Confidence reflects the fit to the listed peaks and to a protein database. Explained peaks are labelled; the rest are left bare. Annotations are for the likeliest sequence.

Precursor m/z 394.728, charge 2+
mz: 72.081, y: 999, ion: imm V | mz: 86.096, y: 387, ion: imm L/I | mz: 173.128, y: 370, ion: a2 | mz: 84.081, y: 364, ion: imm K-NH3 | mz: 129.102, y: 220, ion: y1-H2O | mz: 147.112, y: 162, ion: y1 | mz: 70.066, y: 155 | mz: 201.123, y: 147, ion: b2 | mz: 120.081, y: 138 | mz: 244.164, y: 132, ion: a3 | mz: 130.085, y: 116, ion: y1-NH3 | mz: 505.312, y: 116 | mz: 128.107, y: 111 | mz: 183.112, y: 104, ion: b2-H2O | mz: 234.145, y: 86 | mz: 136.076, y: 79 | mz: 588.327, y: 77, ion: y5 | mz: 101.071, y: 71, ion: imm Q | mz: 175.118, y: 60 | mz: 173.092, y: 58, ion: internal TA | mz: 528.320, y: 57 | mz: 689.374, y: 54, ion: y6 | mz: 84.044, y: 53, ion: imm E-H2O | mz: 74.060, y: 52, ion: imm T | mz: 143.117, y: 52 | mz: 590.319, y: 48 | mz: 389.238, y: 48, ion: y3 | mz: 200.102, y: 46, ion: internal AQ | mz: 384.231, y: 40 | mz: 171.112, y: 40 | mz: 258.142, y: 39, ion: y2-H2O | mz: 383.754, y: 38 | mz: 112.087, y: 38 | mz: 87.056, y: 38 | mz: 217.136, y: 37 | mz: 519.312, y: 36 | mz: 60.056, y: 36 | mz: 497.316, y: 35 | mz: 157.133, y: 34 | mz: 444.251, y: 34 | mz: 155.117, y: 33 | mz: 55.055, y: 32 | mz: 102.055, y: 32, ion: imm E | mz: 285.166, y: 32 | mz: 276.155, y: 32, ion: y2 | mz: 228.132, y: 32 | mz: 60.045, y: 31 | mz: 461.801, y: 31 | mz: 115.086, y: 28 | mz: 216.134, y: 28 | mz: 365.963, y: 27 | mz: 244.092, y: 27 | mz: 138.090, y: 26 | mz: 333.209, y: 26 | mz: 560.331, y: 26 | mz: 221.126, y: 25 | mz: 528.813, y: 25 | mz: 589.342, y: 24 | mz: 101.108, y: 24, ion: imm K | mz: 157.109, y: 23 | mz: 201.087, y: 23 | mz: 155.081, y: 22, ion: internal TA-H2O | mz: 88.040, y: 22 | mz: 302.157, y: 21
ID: VTAQLEK (0.95)
Chemical formula: C34H61N9O12; Matched intensity: 66%; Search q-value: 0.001; Protein: Prefoldin subunit 4 (GIM3, P53900); Neutral mass: 787.441 Da

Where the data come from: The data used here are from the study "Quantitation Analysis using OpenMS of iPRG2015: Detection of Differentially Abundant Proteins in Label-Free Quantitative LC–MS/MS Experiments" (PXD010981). Derived from Saccharomyces cerevisiae. Benchmark study testing how statistical analysis affects the detection of differentially abundant proteins in label-free LC-MS/MS. Four samples with a constant yeast tryptic digest background were spiked with six proteins at different known amounts, and each sample was analysed in three acquisitions. This project holds the OpenMS analysis exported to mzTab. Recorded for this sample: strain: S288c (ATCC 204508); material: tryptic digest of whole cells with spiked-in protein digests; spike-in mixture: sample 1. Digestion enzyme: trypsin. Instrument and fragmentation method: Q Exactive, HCD.